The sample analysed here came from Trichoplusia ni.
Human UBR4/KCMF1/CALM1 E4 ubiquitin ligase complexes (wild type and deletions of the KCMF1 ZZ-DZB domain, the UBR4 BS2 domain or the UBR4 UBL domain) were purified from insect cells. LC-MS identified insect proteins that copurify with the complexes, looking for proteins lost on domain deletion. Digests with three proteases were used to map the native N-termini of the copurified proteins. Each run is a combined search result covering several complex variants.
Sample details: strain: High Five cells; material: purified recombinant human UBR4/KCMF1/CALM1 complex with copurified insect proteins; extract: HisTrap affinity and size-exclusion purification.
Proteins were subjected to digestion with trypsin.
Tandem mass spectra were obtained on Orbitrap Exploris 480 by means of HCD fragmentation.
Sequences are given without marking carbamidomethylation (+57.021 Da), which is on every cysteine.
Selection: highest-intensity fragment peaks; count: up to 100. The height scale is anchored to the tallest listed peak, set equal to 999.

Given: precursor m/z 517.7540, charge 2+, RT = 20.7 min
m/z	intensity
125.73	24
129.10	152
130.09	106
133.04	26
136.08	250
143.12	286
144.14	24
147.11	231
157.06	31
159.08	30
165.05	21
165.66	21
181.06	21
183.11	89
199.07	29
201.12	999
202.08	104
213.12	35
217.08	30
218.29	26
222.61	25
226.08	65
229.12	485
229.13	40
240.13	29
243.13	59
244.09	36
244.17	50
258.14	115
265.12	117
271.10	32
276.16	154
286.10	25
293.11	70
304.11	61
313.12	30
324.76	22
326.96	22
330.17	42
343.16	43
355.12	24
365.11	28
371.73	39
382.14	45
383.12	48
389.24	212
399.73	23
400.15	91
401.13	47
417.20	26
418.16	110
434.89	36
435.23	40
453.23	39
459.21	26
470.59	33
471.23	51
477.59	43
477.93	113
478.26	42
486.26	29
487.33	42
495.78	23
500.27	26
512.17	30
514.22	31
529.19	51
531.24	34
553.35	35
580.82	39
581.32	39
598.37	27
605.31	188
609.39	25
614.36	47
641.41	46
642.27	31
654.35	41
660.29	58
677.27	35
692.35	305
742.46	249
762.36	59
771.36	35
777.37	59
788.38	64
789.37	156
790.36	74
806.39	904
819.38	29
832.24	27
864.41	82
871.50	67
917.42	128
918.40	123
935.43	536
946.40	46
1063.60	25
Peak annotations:
  147.11 y1+ +K
  276.16 y2+ +E
  389.24 y3+ +L
  605.31 y5+ +SE
  692.35 y6+ +S
  806.39 y7+ +N
  935.43 y8+ +E
  229.12 b2+ +VE
  343.16 b3+ +N
  129.10 y1-H2O+
  130.09 y1-NH3+
  258.14 y2-H2O+
  500.27 y4-H2O+
  788.38 y7-H2O+
  789.37 y7-NH3+
  917.42 y8-H2O+
  918.40 y8-NH3+
  459.21 y8-H2O++
  201.12 a2+
  199.07 int(SE-H2O)
  202.08 int(NS)
  217.08 int(SE)
  226.08 int(EN-H2O)
  243.13 int(EL)
  244.09 int(EN)
  286.10 int(SSE-H2O)
  304.11 int(SSE)
  330.17 int(SEL)
  417.20 int(SSEL)
  418.16 int(ENSS)
Ranking:
- VENSSELEK 0.99
Mods: none | Chemical formula: C42H71N11O19 | Calculated monoisotopic mass: 1033.4928 Da | Precursor mass error: +0.7 ppm | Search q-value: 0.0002 | Species: Trichoplusia ni | Stretches of unproven order: S5-E6